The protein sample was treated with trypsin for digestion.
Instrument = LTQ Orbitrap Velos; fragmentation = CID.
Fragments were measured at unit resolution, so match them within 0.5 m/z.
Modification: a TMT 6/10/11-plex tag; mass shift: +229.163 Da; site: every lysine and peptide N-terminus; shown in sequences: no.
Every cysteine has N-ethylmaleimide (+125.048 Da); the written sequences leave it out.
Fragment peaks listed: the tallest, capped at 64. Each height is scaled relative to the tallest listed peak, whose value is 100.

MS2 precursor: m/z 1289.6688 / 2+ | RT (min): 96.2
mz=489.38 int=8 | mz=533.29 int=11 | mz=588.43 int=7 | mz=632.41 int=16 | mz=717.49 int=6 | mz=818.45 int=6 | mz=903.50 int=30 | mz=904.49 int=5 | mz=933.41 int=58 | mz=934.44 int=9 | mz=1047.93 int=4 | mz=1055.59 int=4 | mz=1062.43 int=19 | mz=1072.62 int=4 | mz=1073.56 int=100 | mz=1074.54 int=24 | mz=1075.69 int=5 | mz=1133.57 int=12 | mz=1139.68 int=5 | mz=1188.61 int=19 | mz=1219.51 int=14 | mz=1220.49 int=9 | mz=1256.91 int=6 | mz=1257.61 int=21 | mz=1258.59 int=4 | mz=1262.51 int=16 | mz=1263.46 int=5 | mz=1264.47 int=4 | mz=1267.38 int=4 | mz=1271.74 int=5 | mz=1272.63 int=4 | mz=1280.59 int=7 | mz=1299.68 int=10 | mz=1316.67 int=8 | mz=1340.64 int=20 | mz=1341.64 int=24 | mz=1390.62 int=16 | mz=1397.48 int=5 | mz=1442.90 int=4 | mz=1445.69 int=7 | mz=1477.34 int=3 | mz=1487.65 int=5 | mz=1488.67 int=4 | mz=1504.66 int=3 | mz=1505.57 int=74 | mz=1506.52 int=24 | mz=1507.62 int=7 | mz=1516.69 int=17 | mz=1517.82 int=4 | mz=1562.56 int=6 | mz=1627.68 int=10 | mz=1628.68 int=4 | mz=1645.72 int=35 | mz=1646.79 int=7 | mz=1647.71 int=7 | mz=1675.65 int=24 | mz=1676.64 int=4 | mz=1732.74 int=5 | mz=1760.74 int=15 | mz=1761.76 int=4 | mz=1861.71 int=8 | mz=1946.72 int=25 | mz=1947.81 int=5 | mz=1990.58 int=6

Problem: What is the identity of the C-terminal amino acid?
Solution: Lysine (K).

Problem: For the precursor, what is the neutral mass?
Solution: Computed: 2577.323 Da. Method: (m/z − 1.00728) × 2.

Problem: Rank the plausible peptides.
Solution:
1. MATVWDEAEQDGIGEEVLK, probability 99%

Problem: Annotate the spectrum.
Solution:
y2 489.38
y3 588.43
y4 717.49
y6 903.50
y8 1073.56
y9 1188.61
y10 1316.67
y11 1445.69
y12 1516.69
y13 1645.72
y14 1760.74
y15 1946.72
b3 533.29
b4 632.41
b5 818.45
b6 933.41
b7 1062.43
b8 1133.57
b9 1262.51
b10 1390.62
b11 1505.57
b12 1562.56
b13 1675.65
b14 1732.74
b15 1861.71
y8-H2O 1055.59
y10-NH3 1299.68
y13-H2O 1627.68
b11-H2O 1487.65
p-H2O^2+ 1280.59
y6 13C 904.49
b6 13C 934.44
y8 13C 1074.54
b9 13C 1263.46
b11 13C 1506.52
y12 13C 1517.82
y13 13C 1646.79
b13 13C 1676.64
y14 13C 1761.76
y15 13C 1947.81

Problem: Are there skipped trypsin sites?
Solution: Zero missed sites.